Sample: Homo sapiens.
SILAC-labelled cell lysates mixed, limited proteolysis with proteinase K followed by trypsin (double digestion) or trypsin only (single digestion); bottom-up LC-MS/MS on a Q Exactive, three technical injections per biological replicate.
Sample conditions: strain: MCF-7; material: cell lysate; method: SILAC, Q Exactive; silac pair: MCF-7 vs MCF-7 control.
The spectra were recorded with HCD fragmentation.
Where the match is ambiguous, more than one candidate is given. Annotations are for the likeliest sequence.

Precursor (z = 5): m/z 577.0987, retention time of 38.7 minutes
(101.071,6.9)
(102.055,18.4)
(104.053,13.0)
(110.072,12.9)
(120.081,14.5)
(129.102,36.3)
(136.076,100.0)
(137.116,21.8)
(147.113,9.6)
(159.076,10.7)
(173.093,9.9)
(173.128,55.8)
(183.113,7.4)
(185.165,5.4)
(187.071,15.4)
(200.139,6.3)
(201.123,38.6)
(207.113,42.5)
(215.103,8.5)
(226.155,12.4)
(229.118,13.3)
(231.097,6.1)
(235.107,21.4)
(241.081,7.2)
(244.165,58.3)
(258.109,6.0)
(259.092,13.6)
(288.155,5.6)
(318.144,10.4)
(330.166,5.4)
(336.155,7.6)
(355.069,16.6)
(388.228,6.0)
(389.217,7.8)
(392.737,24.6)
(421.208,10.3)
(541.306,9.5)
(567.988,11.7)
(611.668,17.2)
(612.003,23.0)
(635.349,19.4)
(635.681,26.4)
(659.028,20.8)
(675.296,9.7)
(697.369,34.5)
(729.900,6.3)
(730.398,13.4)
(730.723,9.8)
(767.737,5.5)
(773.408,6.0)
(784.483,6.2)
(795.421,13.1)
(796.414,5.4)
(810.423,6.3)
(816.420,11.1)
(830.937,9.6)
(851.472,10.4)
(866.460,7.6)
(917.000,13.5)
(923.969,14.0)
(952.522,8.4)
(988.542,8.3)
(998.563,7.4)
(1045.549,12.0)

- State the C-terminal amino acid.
  Lysine, K.

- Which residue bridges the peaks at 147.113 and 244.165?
  Between the peaks lies a gap of 97.052, matching proline (P), for which the residue mass is 97.053.

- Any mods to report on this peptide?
  No reportable modification.

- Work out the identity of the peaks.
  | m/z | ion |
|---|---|
| 102.055 | E immonium |
| 104.053 | M immonium |
| 110.072 | H immonium |
| 129.102 | y1-H2O |
| 136.076 | Y immonium |
| 147.113 | y1 |
| 159.076 | int. DA-CO |
| 173.093 | int. AT |
| 173.128 | int. TV-CO |
| 183.113 | int. TV-H2O |
| 187.071 | int. DA |
| 201.123 | int. TV |
| 207.113 | a2 |
| 215.103 | int. VD |
| 226.155 | y2-H2O |
| 229.118 | int. VE |
| 231.097 | int. EE-CO |
| 235.107 | b2 |
| 241.081 | int. EE-H2O |
| 244.165 | y2 |
| 258.109 | int. DAA |
| 259.092 | int. EE |
| 318.144 | b3-H2O |
| 330.166 | int. TVE |
| 336.155 | b3 |
| 392.737 | y7^2 |
| 567.988 | y15^3 |
| 611.668 | y16^3 |
| 612.003 | y16^3 iso1 |
| 635.349 | y17^3 |
| 635.681 | y17^3 iso1 |
| 659.028 | y18^3 |
| 675.296 | b6-H2O |
| 697.369 | y19^3 |
| 730.398 | y20^3 |
| 773.408 | y21^3 |
| 816.420 | y22^3 |
| 851.472 | y15^2 |
| 917.000 | y16^2 |
| 952.522 | y17^2 |
| 998.563 | y9 |
| 1045.549 | y19^2 |

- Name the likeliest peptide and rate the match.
  YATVEEVDAAMNARPHKVDGRVVEPK, 99%

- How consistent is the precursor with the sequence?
  The error is +0.7 ppm relative to the theoretical m/z of 577.0983.